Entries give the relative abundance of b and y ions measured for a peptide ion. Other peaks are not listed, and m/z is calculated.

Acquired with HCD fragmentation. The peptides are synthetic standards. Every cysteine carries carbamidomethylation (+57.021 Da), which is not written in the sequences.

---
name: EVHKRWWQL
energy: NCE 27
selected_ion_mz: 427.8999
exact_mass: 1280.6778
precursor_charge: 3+
m_z: [132.102, 366.177, 511.770, 527.291, 575.799, 916.515]
intensity: [1.00, 0.16, 0.60, 0.54, 0.38, 0.11]
annotation: ["y1", "b3", "b7^2", "y7^2", "b8^2", "y6"]

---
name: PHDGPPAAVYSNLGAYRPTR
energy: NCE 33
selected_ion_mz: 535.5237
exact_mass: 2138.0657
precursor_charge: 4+
m_z: [175.119, 235.119, 252.614, 301.140, 336.659, 350.146, 372.177, 373.219, 382.214, 407.167, 410.725, 421.711, 467.267, 504.220, 524.288, 567.804, 601.273, 649.336, 672.310, 698.870, 734.389, 743.347, 769.907, 818.434, 820.442, 842.416]
intensity: [0.07, 0.03, 0.06, 0.12, 0.08, 0.03, 0.06, 0.05, 0.01, 0.09, 0.05, 0.01, 0.05, 0.17, 0.13, 0.55, 0.01, 1.00, 0.18, 0.26, 0.19, 0.33, 0.06, 0.02, 0.02, 0.09]
annotation: ["y1", "b2", "b5^2", "b6^2", "b7^2", "b3", "b8^2", "y3", "y6^2", "b4", "y7^2", "b9^2", "y8^2", "b5", "y9^2", "y10^2", "b6", "y11^2", "b7", "y12^2", "y13^2", "b8", "y14^2", "y15^2", "y7", "b9"]

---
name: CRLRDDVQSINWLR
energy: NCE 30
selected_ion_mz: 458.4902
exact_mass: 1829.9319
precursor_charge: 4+
m_z: [175.119, 288.203, 351.179, 408.693, 458.227, 474.282, 522.256, 565.772, 588.325, 622.314, 679.336, 701.409, 788.441]
intensity: [0.23, 0.10, 0.05, 0.63, 0.46, 0.24, 0.57, 0.80, 1.00, 0.05, 0.08, 0.05, 0.03]
annotation: ["y1", "y2", "b5^2", "b6^2", "b7^2", "y3", "b8^2", "b9^2", "y4", "b10^2", "b11^2", "y5", "y6"]

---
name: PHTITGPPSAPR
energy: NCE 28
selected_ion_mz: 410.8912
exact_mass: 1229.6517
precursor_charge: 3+
m_z: [175.119, 235.119, 264.150, 272.172, 275.653, 304.164, 312.677, 336.167, 341.188, 343.209, 352.690, 430.241, 449.251, 527.294, 550.298, 607.320, 624.346, 681.368, 704.373, 782.416]
intensity: [0.02, 0.06, 0.06, 0.02, 0.01, 0.03, 0.19, 0.02, 0.01, 0.03, 0.03, 0.15, 0.02, 1.00, 0.01, 0.36, 0.02, 0.02, 0.01, 0.01]
annotation: ["y1", "b2", "y5^2", "y2", "b5^2", "b6^2", "y6^2", "b3", "y7^2", "y3", "b7^2", "y4", "b4", "y5", "b5", "b6", "y6", "y7", "b7", "y8"]

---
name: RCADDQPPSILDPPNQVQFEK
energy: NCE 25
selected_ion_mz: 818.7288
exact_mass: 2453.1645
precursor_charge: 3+
m_z: [147.113, 373.648, 422.174, 423.224, 470.701, 495.256, 503.203, 514.217, 543.783, 551.282, 570.759, 601.296, 618.230, 627.301, 684.814, 746.289, 843.341, 854.949, 892.452, 989.505, 1027.426, 1069.524, 1086.558, 1140.510, 1201.585, 1253.594, 1314.669, 1368.621]
intensity: [0.05, 0.03, 0.09, 0.04, 0.03, 0.02, 0.03, 0.06, 1.00, 0.04, 0.05, 0.07, 0.11, 0.05, 0.07, 0.62, 0.03, 0.10, 0.04, 0.11, 0.08, 0.03, 0.61, 0.09, 0.16, 0.08, 0.04, 0.27]
annotation: ["y1", "b6^2", "b7^2", "y3", "b8^2", "y8^2", "b4", "b9^2", "y9^2", "y4", "b10^2", "y10^2", "b5", "b11^2", "b12^2", "b6", "b7", "y15^2", "y7", "y8", "b9", "y19^2", "y9", "b10", "y10", "b11", "y11", "b12"]

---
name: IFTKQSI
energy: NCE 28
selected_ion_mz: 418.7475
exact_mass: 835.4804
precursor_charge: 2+
m_z: [132.102, 219.134, 261.160, 347.193, 353.200, 362.205, 362.207, 475.287, 576.335, 618.361, 705.393, 723.404]
intensity: [0.23, 0.10, 0.25, 0.31, 0.04, 0.07, 0.07, 0.28, 1.00, 0.04, 0.35, 0.67]
annotation: ["y1", "y2", "b2", "y3", "b6^2", "y6^2", "b3", "y4", "y5", "b5", "b6", "y6"]

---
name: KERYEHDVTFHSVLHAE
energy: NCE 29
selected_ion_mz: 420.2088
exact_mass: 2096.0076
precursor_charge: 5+
m_z: [148.060, 219.098, 281.808, 320.151, 328.174, 356.156, 396.704, 414.246, 422.209, 469.241, 470.238, 479.723, 481.565, 510.576, 520.762, 529.257, 543.599, 568.309, 570.296, 579.781, 581.293, 627.809, 653.315, 655.341, 792.400]
intensity: [1.00, 0.38, 0.04, 0.06, 0.05, 0.28, 0.24, 0.10, 0.32, 0.30, 0.14, 0.35, 0.08, 0.25, 0.44, 0.15, 0.09, 0.13, 0.15, 0.12, 0.07, 0.08, 0.11, 0.30, 0.06]
annotation: ["y1", "y2", "b6^3", "b7^3", "y6^2", "y3", "y7^2", "b3", "b6^2", "y4", "y8^2", "b7^2", "b11^3", "b12^3", "y9^2", "b8^2", "b13^3", "y5", "y10^2", "b9^2", "b14^3", "y11^2", "b10^2", "y6", "y7"]

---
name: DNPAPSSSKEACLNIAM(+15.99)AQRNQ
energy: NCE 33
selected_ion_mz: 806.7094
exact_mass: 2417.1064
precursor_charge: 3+
m_z: [147.076, 230.077, 261.119, 327.130, 382.179, 398.167, 417.220, 417.698, 545.279, 616.316, 622.764, 736.328, 763.352, 792.870, 831.906, 834.389, 875.422, 918.938, 947.473, 962.454, 1010.981, 1046.499, 1061.516, 1095.026, 1174.600, 1334.630, 1405.667, 1534.710]
intensity: [0.12, 1.00, 0.05, 0.58, 0.03, 0.23, 0.21, 0.02, 0.17, 0.34, 0.01, 0.02, 0.23, 0.02, 0.02, 0.43, 0.02, 0.03, 0.10, 0.05, 0.32, 0.05, 0.11, 0.03, 0.04, 0.03, 0.02, 0.01]
annotation: ["y1", "b2", "y2", "b3", "y6^2", "b4", "y3", "y7^2", "y4", "y5", "b12^2", "b14^2", "y6", "b15^2", "y14^2", "y7", "y15^2", "y16^2", "y8", "y17^2", "y18^2", "y19^2", "y9", "y20^2", "y10", "y11", "y12", "y13"]

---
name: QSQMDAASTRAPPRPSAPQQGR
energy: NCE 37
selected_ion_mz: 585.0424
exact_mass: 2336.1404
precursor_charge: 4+
m_z: [175.119, 216.098, 293.159, 420.720, 506.946, 547.297, 559.636, 583.315, 585.310, 595.823, 621.658, 631.342, 665.338, 702.676, 708.024, 737.035, 840.432]
intensity: [0.12, 0.14, 0.06, 0.06, 0.04, 0.04, 0.28, 1.00, 0.51, 0.22, 0.85, 0.09, 0.81, 0.30, 0.39, 0.31, 0.22]
annotation: ["y1", "b2", "y5^2", "y8^2", "y14^3", "y10^2", "y16^3", "y17^3", "y5", "y11^2", "y18^3", "y12^2", "y19^3", "b20^3", "y20^3", "y21^3", "y8"]

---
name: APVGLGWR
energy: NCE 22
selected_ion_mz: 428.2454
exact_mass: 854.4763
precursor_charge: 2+
m_z: [169.097, 175.119, 266.156, 268.166, 325.187, 344.200, 361.198, 392.727, 418.220, 438.271, 495.293, 531.304, 588.325, 681.372, 687.394, 784.446]
intensity: [0.24, 0.01, 0.01, 0.12, 0.05, 0.06, 0.02, 1.00, 0.17, 0.06, 0.01, 0.09, 0.64, 0.01, 0.47, 0.05]
annotation: ["b2", "y1", "y4^2", "b3", "b4", "y6^2", "y2", "y7^2", "y3", "b5", "b6", "y4", "y5", "b7", "y6", "y7"]